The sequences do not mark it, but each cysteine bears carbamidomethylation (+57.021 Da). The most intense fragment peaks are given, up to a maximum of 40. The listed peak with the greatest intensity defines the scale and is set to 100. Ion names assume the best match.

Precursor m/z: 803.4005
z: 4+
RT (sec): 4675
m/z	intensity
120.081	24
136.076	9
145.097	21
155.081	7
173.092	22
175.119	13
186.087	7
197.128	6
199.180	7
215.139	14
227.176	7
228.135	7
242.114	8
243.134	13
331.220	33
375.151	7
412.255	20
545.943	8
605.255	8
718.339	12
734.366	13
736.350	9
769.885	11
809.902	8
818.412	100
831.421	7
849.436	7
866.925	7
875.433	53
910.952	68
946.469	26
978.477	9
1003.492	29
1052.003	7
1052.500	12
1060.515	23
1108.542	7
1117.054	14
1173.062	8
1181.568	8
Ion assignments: 175.119 = y1 +R | 331.220 = y2 +R | 946.469 = y7 | 734.366 = y11++ | 769.885 = y12++ +A | 818.412 = y13++ +P | 545.943 = y13+++ | 875.433 = y14++ +N | 910.952 = y15++ +A | 1003.492 = y17++ +NA | 1060.515 = y18++ +N | 1117.054 = y19++ +L | 1181.568 = y20++ +E | 173.092 = b2 +AT | 375.151 = b4 +SD | 736.350 = b7 +FTL | 849.436 = b8 +L | 978.477 = b9 +E | 809.902 = y13-NH3++ | 866.925 = y14-NH3++ | 1052.003 = y18-NH3++ | 1108.542 = y19-NH3++ | 1173.062 = y20-NH3++ | 155.081 = b2-H2O | 242.114 = b3-H2O | 605.255 = b6-H2O | 718.339 = b7-H2O | 831.421 = b8-H2O | 145.097 = a2 | 186.087 = internal NA | 197.128 = internal TL-H2O | 199.180 = internal LL-CO | 215.139 = internal TL | 227.176 = internal LL | 228.135 = internal LN | 243.134 = internal LE | 120.081 = imm. F | 1052.500 = y18-NH3++ isotope
Hits:
  ATSDFTLLELNNAANPAFNLFWAGWDRR - 0.99
Modified residues: none | Chemical formula: C147H212N40O42 | Precursor mass error: +1.4 ppm | Intensity explained: 96% | Bonds covered: 15 of 27 | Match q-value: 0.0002 | Order not shown by the fragments: A1-T2, S3-D4, F5-L7, N12-A13, F18-F21, W22-D26

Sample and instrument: For digestion, trypsin was used. MS instrument: Orbitrap Exploris 480 | fragmentation: HCD.